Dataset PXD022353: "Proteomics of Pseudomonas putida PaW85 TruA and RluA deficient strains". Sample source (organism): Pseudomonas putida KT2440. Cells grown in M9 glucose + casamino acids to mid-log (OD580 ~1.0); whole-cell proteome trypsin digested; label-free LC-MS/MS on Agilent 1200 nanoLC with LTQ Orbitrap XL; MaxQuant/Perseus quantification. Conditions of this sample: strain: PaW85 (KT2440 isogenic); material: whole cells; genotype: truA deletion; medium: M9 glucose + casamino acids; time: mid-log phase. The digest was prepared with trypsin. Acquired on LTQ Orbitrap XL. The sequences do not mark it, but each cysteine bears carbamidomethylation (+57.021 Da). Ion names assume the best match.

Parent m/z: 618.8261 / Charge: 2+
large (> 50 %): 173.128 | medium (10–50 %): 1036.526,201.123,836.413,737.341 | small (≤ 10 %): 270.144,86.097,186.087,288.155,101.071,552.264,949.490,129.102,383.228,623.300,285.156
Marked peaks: y4 552.26, y5 623.30, y6 737.34, y7 836.41, y8 949.49, y9 1036.53, b2 201.12, b3 288.16, y1-H2O 129.10, b3-H2O 270.14, b4-H2O 383.23, a2 173.13, internal NA 186.09, internal VNA 285.16, L/I immonium 86.10
Peptide matches:
  TVSIVNAFEEK (99%)
Monoisotopic mass: 1235.6398 Da; Mass error: -1.7 ppm; Share of listed intensity explained: 98%; Cleavages seen: 6 of 10; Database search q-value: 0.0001; Organism: Pseudomonas putida